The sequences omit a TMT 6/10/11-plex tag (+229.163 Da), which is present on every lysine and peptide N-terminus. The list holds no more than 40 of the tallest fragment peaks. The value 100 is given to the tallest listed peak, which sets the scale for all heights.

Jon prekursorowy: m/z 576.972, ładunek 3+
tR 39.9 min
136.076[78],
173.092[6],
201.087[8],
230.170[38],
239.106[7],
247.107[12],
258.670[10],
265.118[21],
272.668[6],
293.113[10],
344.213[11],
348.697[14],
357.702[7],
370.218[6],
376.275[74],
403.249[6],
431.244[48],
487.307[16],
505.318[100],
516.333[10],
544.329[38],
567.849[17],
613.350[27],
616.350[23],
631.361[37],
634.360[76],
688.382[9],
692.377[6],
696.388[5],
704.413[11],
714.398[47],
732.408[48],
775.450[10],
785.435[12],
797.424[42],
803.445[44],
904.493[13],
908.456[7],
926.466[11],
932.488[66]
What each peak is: 376.28 [y(1)] | 505.32 [y(2)] | 634.36 [y(3)] | 797.42 [y(4)] | 926.47 [y(5)] | 344.21 [b(1)] | 431.24 [b(2)] | 544.33 [b(3)] | 631.36 [b(4)] | 732.41 [b(5)] | 803.45 [b(6)] | 932.49 [b(7)] | 487.31 [y(2)-H2O] | 616.35 [y(3)-H2O] | 908.46 [y(5)-H2O] | 613.35 [b(4)-H2O] | 714.40 [b(5)-H2O] | 785.44 [b(6)-H2O] | 403.25 [a(2)] | 516.33 [a(3)] | 704.41 [a(5)] | 775.45 [a(6)] | 904.49 [a(7)] | 173.09 [internal-TA] | 201.09 [internal-AE] | 265.12 [internal-EY-CO] | 293.11 [internal-EY] | 136.08 [immonium Y] | 230.17 [cleaved tag]
Suggested sequence: NSLSTAEYEEK
Assignment confidence: very high
Elemental formula: C69[13C]8H123N15[15N]2O27
Theoretical neutral mass: 1727.8983 Da
Bond coverage: 10 of 10
Species: Drosophila melanogaster

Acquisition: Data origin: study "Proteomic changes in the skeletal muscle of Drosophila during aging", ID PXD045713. The sample was prepared from Drosophila melanogaster. Sample details: run type: fraction series; strain: w1118; material: thorax (skeletal muscle), male; mixed conditions: age 1 week and 8 weeks; fraction: 3. Digestion was done with trypsin. Precursors were fragmented using HCD; instrument: Orbitrap Fusion.